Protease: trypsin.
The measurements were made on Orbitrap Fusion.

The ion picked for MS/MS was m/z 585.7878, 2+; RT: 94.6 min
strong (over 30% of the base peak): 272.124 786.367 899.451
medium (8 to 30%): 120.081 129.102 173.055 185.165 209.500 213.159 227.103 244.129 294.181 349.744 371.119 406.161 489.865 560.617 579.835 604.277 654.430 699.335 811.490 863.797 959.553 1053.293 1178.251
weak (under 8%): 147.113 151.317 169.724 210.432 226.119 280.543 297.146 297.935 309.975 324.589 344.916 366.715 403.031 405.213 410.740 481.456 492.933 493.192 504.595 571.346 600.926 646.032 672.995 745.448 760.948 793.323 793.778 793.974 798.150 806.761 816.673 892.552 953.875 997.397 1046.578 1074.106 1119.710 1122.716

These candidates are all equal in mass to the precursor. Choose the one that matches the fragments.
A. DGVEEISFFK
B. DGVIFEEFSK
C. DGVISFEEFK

C (DGVISFEEFK). How many b and y ions match? 5 for A, 5 for B and 7 for C.

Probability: 99%
Interpreted peaks:
- imm(F), 120.081
- y_1-H2O, 129.102
- y_1, 147.113
- b_2, 173.055
- int. VI-CO, 185.165
- int. VI, 213.159
- a_3, 244.129
- b_3, 272.124
- y_2, 294.181
- y_3-H2O, 405.213
- int. FEE, 406.161
- int. SFEE, 493.192
- y_5, 699.335
- y_6, 786.367
- y_7, 899.451